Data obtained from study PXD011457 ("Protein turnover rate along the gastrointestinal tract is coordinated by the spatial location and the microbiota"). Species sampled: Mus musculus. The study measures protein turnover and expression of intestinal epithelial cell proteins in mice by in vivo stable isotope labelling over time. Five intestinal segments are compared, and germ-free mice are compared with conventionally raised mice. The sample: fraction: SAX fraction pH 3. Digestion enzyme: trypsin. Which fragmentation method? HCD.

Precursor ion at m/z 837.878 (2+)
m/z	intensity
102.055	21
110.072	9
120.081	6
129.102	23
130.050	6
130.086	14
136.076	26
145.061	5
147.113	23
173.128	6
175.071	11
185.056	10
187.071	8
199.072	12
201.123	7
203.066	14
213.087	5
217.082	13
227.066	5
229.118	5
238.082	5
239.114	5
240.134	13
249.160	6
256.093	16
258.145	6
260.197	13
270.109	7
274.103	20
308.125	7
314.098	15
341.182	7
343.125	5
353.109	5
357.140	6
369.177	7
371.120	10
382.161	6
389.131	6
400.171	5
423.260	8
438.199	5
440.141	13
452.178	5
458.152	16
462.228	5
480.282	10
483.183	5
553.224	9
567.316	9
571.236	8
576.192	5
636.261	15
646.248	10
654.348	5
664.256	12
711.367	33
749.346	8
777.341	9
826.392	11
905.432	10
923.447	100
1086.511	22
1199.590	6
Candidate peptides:
1. DSEGSLYPDGSSGYLK - very high
Modified residues: none | Monoisotopic mass: 1673.7421 Da | Bond coverage: 13 of 15 | Organism: Mus musculus
What each peak is: 102.055 [E immonium], 129.102 [y1-H2O], 130.086 [y1-NH3], 136.076 [Y immonium], 145.061 [internal-GS], 147.113 [y1], 173.128 [internal-SL-CO], 175.071 [a2], 185.056 [b2-H2O], 187.071 [internal-EG], 199.072 [internal-SE-H2O], 201.123 [internal-SL], 203.066 [b2], 213.087 [internal-PD], 217.082 [internal-SE], 240.134 [internal-GSL-H2O], 256.093 [internal-SEG-H2O], 258.145 [internal-GSL], 260.197 [y2], 270.109 [internal-PDG], 274.103 [internal-SEG], 308.125 [internal-SGY], 314.098 [b3-H2O], 357.140 [internal-PDGS], 371.120 [b4-H2O], 389.131 [b4], 423.260 [y3], 458.152 [b5-H2O], 462.228 [y9(2+)], 480.282 [y4], 567.316 [y5], 571.236 [b6-H2O], 654.348 [y6], 711.367 [y7], 826.392 [y8], 905.432 [y9-H2O], 923.447 [y9], 1086.511 [y10], 1199.590 [y11]